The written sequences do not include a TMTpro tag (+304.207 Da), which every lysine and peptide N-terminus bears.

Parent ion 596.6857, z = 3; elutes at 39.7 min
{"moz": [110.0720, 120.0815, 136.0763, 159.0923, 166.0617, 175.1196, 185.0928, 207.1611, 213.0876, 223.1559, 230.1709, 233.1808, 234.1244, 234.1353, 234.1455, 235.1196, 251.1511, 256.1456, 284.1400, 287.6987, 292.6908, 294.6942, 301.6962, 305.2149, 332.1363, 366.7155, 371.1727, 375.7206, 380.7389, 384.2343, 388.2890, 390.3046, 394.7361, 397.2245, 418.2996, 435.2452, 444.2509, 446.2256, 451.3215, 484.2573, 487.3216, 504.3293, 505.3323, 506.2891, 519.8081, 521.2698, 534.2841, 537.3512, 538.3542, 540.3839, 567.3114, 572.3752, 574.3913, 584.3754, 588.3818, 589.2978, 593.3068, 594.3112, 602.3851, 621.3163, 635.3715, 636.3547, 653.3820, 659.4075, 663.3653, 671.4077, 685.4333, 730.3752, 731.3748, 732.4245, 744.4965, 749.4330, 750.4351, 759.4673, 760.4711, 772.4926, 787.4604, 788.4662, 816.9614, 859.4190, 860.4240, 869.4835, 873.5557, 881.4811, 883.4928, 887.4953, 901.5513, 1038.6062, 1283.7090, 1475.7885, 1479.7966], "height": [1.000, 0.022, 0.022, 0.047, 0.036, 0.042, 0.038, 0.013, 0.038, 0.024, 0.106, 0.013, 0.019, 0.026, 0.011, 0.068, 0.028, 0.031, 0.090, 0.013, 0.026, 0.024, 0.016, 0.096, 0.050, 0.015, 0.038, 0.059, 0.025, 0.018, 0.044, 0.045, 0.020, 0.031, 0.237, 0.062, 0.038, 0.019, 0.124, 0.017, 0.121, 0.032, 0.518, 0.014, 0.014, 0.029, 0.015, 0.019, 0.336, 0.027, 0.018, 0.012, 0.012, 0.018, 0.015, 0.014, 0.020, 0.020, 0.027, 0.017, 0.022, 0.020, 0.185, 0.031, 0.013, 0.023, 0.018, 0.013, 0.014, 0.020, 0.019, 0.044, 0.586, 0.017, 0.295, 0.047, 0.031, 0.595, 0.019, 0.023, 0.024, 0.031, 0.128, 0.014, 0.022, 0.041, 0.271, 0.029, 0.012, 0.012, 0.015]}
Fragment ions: 451.3215: y1, 538.3542: y2, 653.3820: y3, 750.4351: y4, 375.7206: y4 2+, 887.4953: y5, 444.2509: y5 2+, 1283.7090: y8, 418.2996: b1, 505.3323: b2, 602.3851: b3, 788.4662: b4, 901.5513: b5, 1038.6062: b6, 519.8081: b6 2+, 635.3715: y3-H2O, 636.3547: y3-NH3, 732.4245: y4-H2O, 366.7155: y4-H2O 2+, 869.4835: y5-H2O, 435.2452: y5-H2O 2+, 487.3216: b2-H2O, 584.3754: b3-H2O, 390.3046: a1, 574.3913: a3, 760.4711: a4, 873.5557: a5, 185.0928: SP internal, 213.0876: PD internal, 223.1559: IH-CO internal, 235.1196: HP internal, 251.1511: IH internal, 256.1456: PW-CO internal, 284.1400: PW internal, 371.1727: SPW internal, 397.2245: PWI internal, 484.2573: SPWI internal, 534.2841: PWIH internal, 110.0720: imm. H, 159.0923: imm. W, 305.2149: tag ion
Possible identities:
- LSPWIHPDSK (prob. 0.99)
PTMs: only the fixed ones
Elemental formula: C71[13C]14H132N16[15N]4O21
Matched intensity: 82%
Bond coverage: 9 of 9
Source protein: Protein arginine N-methyltransferase 5 (Prmt5, Q8CIG8)
Observed mass: 1787.035 Da
Residues whose order the peaks leave open: none

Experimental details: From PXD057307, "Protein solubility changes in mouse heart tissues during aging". The sample was obtained from Mus musculus. Sample conditions: material: heart tissue; fraction: 31. Digestion of the proteins employed trypsin. The peptide ions were fragmented by HCD; the mass spectrometer was Q Exactive HF.